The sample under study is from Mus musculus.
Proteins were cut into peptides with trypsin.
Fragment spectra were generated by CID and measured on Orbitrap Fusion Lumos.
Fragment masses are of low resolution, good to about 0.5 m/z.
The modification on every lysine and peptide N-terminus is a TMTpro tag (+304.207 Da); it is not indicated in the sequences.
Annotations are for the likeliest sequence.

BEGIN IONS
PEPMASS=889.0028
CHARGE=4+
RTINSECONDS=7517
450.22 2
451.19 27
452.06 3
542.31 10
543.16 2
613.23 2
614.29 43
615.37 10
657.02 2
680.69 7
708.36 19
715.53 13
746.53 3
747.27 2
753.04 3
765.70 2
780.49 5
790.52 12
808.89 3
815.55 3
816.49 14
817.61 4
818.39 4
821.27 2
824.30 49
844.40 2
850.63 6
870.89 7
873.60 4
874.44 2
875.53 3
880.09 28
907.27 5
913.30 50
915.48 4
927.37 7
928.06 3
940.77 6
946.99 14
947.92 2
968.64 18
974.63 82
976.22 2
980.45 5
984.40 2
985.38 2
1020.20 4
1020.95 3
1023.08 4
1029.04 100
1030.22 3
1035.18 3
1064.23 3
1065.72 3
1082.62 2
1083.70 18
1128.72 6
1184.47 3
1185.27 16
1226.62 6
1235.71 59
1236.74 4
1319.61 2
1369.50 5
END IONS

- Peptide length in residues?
  The peptide is 24 residues long.

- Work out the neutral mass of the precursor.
  Applying (m/z − 1.00728) × 4 yields 3551.982 Da.

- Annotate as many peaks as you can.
  y1 451.19 | y1 isotope 452.06 | y7++ 542.31 | y2 614.29 | y2 isotope 615.37 | b7++ 708.36 | y3 715.53 | y4 816.49 | y4 isotope 817.61 | y13++ 850.63 | y14++ 907.27 | y5 915.48 | y6-H2O 968.64 | b14++ 1064.23 | y7-H2O 1065.72 | y7 1083.70 | b15++ 1128.72 | b16++ 1185.27 | b17++ 1235.71 | b20++ 1369.50

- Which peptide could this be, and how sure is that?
  TFTVTEKPEVIDASELTPAVTTYK
Assignment confidence: 99%
Other contenders: n/a

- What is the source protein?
  Immunoglobulin G-binding protein G (spg, P06654, Streptococcus sp.), residues 277 to 300.